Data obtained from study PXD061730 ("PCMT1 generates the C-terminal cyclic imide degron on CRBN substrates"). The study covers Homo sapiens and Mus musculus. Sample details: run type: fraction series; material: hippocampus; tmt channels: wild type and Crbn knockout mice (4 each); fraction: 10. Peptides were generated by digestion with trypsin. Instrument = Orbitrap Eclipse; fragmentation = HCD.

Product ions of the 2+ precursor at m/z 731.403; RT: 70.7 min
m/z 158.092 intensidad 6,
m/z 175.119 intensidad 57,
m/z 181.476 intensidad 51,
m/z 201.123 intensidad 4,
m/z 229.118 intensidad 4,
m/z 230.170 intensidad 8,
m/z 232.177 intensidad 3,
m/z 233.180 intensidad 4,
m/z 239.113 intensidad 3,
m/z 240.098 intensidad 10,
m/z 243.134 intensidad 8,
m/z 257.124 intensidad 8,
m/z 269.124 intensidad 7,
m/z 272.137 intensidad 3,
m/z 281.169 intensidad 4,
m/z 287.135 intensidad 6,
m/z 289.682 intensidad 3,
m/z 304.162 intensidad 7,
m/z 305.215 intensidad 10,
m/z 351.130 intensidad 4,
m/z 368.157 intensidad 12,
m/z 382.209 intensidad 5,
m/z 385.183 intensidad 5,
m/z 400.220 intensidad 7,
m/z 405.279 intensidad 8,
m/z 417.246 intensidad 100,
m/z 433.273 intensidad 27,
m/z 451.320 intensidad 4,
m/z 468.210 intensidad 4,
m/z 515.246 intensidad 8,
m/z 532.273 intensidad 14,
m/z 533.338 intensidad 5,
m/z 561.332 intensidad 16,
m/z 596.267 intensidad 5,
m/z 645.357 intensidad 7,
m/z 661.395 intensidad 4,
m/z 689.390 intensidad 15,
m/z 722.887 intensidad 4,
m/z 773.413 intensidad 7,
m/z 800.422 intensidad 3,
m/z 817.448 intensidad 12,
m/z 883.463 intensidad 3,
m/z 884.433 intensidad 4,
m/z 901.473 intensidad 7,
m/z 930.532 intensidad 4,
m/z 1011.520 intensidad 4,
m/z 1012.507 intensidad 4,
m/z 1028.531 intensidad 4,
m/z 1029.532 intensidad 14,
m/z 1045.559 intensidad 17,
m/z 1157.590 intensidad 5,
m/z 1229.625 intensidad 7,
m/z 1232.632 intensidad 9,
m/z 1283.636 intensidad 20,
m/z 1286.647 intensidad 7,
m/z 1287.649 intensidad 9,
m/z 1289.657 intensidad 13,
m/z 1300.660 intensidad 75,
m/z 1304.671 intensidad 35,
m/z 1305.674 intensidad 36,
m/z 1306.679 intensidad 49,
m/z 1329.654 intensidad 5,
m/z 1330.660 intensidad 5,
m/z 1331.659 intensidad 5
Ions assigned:
m/z 175.119: y1 +R
m/z 304.162: y2 +E
m/z 417.246: y3 +L
m/z 532.273: y4 +D
m/z 645.357: y5 +L
m/z 773.413: y6 +Q
m/z 901.473: y7 +Q
m/z 1029.532: y8 +Q
m/z 433.273: b1 +(+304.21)-Q
m/z 561.332: b2 +Q
m/z 689.390: b3 +Q
m/z 817.448: b4 +Q
m/z 930.532: b5 +L
m/z 1045.559: b6 +D
m/z 158.092: y1-NH3
m/z 287.135: y2-NH3
m/z 400.220: y3-NH3
m/z 515.246: y4-NH3
m/z 883.463: y7-H2O
m/z 1011.520: y8-H2O
m/z 1012.507: y8-NH3
m/z 800.422: b4-NH3
m/z 1028.531: b6-NH3
m/z 405.279: a1
m/z 533.338: a2
m/z 661.395: a3
m/z 722.887: prec-NH3++
m/z 201.123: int. LD-CO
m/z 229.118: int. LD
m/z 243.134: int. LE
m/z 257.124: int. QQ
m/z 385.183: int. QQQ
m/z 305.215: cleaved tag
Match: (+304.21)-QQQQLDLER [firm]
Modified residues: a TMTpro tag on the N-terminus; Monoisotopic mass: 1460.7908 Da; Matched intensity: 50%; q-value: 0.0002; Measured neutral mass: 1460.791 Da; Order taken from the database: none